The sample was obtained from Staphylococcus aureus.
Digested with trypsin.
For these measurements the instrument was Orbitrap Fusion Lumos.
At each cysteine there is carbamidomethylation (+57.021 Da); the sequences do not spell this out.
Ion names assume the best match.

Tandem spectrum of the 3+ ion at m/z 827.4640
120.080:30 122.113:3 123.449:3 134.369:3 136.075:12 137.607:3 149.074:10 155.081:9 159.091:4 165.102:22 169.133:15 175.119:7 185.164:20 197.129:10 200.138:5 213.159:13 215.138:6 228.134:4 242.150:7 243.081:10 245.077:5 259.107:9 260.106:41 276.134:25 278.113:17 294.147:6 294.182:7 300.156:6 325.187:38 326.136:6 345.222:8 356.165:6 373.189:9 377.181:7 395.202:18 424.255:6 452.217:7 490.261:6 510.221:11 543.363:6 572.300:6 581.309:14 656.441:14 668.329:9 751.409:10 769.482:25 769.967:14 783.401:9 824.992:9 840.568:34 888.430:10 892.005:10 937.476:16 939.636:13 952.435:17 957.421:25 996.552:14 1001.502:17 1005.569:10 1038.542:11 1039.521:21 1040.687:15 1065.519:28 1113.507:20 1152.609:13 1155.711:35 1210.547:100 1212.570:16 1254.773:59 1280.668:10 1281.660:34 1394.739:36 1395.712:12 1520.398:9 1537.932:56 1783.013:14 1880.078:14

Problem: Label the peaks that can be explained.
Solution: 175.12 y1 +R; 345.22 y3 +GL; 543.36 y4 +K(but); 656.44 y5 +L; 840.57 y7 +AI; 939.64 y8 +V; 1040.69 y9 +T; 1155.71 y10 +D; 1254.77 y11 +V; 1537.93 y14 +PSV; 769.48 y14++; 276.13 b2 +FQ; 373.19 b3 +P; 824.99 y15-H2O++; 996.55 y18-NH3++; 259.11 b2-NH3; 356.17 b3-NH3; 325.19 int QPV; 424.26 int PVQV; 668.33 int PVQVDE; 120.08 immonium F

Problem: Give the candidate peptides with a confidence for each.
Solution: FQPVQVDEPSVVDTVAILK(but)GLR (high, 85%) / another sequence or form (very low, 15%)